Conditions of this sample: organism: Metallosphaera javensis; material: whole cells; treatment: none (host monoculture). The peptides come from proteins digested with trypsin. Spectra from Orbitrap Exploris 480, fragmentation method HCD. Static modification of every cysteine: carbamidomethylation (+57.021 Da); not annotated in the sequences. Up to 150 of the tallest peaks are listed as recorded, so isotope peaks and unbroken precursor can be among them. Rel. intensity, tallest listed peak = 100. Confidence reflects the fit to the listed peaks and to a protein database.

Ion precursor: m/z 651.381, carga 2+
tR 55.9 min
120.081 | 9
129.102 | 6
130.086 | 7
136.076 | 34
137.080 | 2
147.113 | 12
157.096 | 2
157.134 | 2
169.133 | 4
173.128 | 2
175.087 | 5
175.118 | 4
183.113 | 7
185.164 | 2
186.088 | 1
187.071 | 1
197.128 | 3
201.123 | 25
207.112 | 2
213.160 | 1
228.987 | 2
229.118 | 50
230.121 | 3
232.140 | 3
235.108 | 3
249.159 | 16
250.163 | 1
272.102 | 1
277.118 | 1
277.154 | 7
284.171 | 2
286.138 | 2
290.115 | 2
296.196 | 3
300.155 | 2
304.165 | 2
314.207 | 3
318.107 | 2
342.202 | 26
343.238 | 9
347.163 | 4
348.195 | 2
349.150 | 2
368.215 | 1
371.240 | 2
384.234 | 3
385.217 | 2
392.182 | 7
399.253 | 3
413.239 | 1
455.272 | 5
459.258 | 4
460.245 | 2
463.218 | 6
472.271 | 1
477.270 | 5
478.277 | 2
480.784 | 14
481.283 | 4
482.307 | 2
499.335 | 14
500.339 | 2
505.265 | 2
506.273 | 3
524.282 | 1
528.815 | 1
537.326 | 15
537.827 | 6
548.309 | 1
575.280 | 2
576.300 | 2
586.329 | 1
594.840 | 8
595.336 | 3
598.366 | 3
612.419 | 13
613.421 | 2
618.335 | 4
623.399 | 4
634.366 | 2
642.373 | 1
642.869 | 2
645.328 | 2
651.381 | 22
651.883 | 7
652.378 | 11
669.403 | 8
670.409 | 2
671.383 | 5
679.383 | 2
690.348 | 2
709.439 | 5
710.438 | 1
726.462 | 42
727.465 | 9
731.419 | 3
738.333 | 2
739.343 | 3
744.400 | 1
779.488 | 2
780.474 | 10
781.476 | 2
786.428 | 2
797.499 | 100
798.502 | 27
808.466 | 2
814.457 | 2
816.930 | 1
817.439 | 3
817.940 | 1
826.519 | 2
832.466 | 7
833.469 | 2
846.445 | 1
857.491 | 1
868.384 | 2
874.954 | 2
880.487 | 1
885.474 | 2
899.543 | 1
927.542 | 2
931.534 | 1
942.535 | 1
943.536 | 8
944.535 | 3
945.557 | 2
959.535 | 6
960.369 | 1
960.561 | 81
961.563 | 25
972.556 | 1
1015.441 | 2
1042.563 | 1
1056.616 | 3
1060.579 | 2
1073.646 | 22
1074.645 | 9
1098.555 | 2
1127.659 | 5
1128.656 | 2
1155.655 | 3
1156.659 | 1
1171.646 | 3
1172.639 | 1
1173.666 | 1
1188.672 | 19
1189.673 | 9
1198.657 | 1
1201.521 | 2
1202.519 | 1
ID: LDLYANIRPVK
Estimated confidence: 99%
Lower-ranked matches: none
Modified residues: none; Elemental formula: C60H100N16O16; Cleavages seen: 9 of 10; Precursor neutral mass: 1300.747 Da; Order not shown by the fragments: P9-V10
Annotation:
797.499	y7+
960.561	y8+
229.118	b2+
726.462	y6+
136.076	immonium Y
798.502	y7+ isotope
342.202	b3+
961.563	y8+ isotope
201.123	a2+
651.381	precursor++
1073.646	y9+
1188.672	y10+
249.159	internal LY-CO
537.326	y9++
480.784	y8++
499.335	y4+
612.419	y5+
147.113	y1+
780.474	y7-NH3+
727.465	y6+ isotope
343.238	y3+
1189.673	y10+ isotope
1074.645	y9+ isotope
594.840	y10++
943.536	y8-NH3+
651.883	precursor++ isotope
277.154	internal LY
130.086	y1-NH3+
392.182	internal DLY
959.535	b8+
537.827	y9++ isotope
129.102	y1-H2O+
463.218	internal DLYA
455.272	internal ANIR
709.439	y6-NH3+
477.270	a4+
1127.659	a10+
481.283	y8++ isotope
169.133	internal PV-CO
314.207	a3+
399.253	y7++
230.121	b2+ isotope
1155.655	b10+
235.108	internal YA
1056.616	y9-NH3+
1171.646	y10-NH3+
384.234	internal NIR
944.535	y8-NH3+ isotope
197.128	internal PV
207.112	internal YA-CO
576.300	b5+
613.421	y5+ isotope
781.476	y7-NH3+ isotope
500.339	y4+ isotope
1128.656	a10+ isotope
349.150	internal YAN
505.265	b4+
137.080	immonium Y isotope
642.869	precursor-NH3++
482.307	y4-NH3+
478.277	a4+ isotope
690.348	b6+
186.088	internal AN
472.271	y8-NH3++
548.309	a5+
250.163	internal LY-CO isotope
931.534	a8+
642.373	precursor-H2O++
710.438	y6-NH3+ isotope
528.815	y9-NH3++
586.329	y10-NH3++
1172.639	y10-NH3+ isotope
1156.659	b10+ isotope